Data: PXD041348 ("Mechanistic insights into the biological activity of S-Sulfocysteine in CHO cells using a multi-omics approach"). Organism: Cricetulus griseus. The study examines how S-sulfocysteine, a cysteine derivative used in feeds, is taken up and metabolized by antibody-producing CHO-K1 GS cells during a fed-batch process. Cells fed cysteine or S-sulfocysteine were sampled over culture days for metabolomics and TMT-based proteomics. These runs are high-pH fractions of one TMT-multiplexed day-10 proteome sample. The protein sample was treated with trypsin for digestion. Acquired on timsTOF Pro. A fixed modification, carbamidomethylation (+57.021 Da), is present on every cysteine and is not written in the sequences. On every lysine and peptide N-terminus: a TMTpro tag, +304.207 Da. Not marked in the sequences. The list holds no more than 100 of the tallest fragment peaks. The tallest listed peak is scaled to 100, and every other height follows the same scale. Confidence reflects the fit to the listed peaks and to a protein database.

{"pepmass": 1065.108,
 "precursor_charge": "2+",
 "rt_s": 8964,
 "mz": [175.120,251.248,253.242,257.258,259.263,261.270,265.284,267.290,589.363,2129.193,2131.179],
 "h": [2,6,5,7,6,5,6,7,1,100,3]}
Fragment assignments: 175.120 [y1], 589.363 [b3], 2129.193 [parent]
Peptide: GQVPGFTPGLAILQVGDR (prob. 0.60) / none of these (prob. 0.40)